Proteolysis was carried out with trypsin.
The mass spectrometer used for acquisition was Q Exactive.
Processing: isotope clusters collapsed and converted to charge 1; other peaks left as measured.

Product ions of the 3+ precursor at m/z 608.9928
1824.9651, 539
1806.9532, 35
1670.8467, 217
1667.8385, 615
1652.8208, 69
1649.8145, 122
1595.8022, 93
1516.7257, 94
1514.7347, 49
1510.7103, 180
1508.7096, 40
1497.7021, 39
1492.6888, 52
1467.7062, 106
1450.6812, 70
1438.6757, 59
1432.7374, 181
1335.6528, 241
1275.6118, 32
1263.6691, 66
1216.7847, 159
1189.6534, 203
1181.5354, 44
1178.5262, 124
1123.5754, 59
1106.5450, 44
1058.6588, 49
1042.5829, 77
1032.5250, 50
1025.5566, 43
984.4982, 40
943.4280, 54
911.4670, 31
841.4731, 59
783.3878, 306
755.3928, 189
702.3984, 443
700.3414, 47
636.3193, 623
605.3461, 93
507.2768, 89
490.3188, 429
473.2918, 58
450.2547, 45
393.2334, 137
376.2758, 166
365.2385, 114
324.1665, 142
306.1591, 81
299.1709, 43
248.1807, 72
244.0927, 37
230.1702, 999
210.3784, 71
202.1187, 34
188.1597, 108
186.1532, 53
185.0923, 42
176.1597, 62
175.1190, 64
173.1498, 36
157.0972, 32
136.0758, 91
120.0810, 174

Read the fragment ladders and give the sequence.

Charge 3+ and m/z 608.9928 put the neutral mass of the precursor at 1823.957 Da.

y-ion series, C-terminus onward, starting at 19.018 (water plus a proton):
y1 376.2758: +357.2580 = K(+229.16)
y2 490.3188: +114.0430 = N
y3 605.3461: +115.0273 = D
y4 702.3984: +97.0523 = P
y 1042.5829: +340.1845 = a gap that this step does not resolve
y 1189.6534: +147.0705 = F
y 1432.7374: +243.0840 = a gap that may be D + Q, or E + N, or G + W (this step gives no order)
Remaining mass between the last y ion and MH+: 392.23 = Y with the terminal +229.16

Reading the b ions from the N-terminus, with a proton (1.007) as the start:
b1 393.2334: +392.2261 = Y with the terminal +229.16
b2 450.2547: +57.0213 = G
b3 507.2768: +57.0221 = G
b4 636.3193: +129.0425 = E
b5 783.3878: +147.0685 = F
b 1123.5754: +340.1876 = a gap that this step does not resolve
b 1335.6528: +212.0774 = a gap that may be D + P (this step gives no order)
What is left from the last b ion to MH+ less water: 471.30 = a gap that may be K(+229.16) + N (this step gives no order)

What the steps support is (tmt)-YGGEF<gap 340.1876>PDNK(tmt); they leave the rest open.

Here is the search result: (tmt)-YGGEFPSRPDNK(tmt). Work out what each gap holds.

- PSR: calculated 340.186, observed 340.1876
Calculated mass 1823.957 Da; observed 1823.957 Da.

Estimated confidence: almost certain, 99%
Fragment assignments: 120.0810 = imm F | 136.0758 = imm Y | 157.0972 = int(PS-CO) | 185.0923 = int(PS) | 230.1702 = cleaved tag | 244.0927 = int(GGE) | 365.2385 = a1 | 376.2758 = y1 | 393.2334 = b1 | 450.2547 = b2 | 473.2918 = y2-NH3 | 490.3188 = y2 | 507.2768 = b3 | 605.3461 = y3 | 636.3193 = b4 | 702.3984 = y4 | 755.3928 = a5 | 783.3878 = b5 | 841.4731 = y5-NH3 | 1025.5566 = y7-NH3 | 1042.5829 = y7 | 1106.5450 = b8-NH3 | 1123.5754 = b8 | 1189.6534 = y8 | 1335.6528 = b10 | 1432.7374 = y11 | 1824.9651 = p